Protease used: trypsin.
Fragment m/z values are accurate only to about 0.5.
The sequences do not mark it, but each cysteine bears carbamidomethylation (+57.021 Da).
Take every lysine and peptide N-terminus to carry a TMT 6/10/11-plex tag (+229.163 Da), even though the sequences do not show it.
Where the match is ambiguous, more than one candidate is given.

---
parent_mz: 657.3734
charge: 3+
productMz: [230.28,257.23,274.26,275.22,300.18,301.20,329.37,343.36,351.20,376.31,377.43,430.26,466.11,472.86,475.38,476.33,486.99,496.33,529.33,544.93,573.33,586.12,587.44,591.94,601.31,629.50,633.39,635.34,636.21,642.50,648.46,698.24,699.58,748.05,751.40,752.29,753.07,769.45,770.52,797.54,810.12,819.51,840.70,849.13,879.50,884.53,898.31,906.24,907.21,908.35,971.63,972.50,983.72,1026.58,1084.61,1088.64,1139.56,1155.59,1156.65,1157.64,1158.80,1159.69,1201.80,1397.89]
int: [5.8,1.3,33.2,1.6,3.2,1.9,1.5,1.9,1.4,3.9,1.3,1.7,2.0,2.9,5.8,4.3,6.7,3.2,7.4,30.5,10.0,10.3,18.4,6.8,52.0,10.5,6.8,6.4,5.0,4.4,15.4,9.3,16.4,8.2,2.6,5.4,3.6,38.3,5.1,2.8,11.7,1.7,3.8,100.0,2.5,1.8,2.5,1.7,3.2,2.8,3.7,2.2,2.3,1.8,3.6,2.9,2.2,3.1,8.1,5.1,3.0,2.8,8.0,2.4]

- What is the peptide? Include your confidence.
  RLLTTCNIPVPSDVR [very strong, 99%]

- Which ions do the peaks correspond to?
  849.13	b13^2
601.31	b8^2
769.45	y7
274.26	y2
544.93	b7^2
699.58	b10^2
629.50	y11^2
573.33	y5
748.05	b11^2
1156.65	y10
1201.80	b8
770.52	y7 iso1
1157.64	y10 iso1
376.31	y7-18^2
1088.64	b7
797.54	b5-17
1397.89	b10

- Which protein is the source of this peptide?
  Phosphoglycerate kinase (pgk, Q8XD03), residues 244 to 258.

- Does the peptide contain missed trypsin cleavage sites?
  The number of missed sites is 1: after R1.